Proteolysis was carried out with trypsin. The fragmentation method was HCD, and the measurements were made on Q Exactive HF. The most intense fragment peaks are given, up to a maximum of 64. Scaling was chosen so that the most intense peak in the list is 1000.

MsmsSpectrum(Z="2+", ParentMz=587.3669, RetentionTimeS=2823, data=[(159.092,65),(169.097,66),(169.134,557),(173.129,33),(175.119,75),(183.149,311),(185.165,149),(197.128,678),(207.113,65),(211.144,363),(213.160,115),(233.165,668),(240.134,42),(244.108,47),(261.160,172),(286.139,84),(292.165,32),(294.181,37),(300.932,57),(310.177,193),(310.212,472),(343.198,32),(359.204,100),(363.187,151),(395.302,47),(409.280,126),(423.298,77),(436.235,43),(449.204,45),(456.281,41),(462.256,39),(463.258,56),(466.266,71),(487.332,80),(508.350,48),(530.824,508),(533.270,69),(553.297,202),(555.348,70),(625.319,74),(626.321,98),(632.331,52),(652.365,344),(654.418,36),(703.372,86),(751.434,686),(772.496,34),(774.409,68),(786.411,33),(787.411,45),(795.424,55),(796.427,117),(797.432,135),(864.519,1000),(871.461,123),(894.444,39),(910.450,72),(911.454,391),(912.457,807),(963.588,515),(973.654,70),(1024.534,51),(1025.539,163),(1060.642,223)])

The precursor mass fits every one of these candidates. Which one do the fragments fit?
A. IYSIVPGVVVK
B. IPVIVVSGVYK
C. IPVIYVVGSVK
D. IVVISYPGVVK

Candidate B, IPVIVVSGVYK. The matched b and y ions number 2 for A, 12 for B, 8 for C and 3 for D.

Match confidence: 99%
Peaks accounted for:
310.177 y2
466.266 y4
553.297 y5
652.365 y6
751.434 y7
864.519 y8
963.588 y9
1060.642 y10
530.824 y10++
211.144 b2
310.212 b3
423.298 b4
292.165 y2-H2O
183.149 a2
395.302 a4
169.134 int(PV-CO)
185.165 int(VI-CO)
197.128 int(PV)
213.160 int(VI)
343.198 int(VVSG)
409.280 int(PVIV)
508.350 int(PVIVV)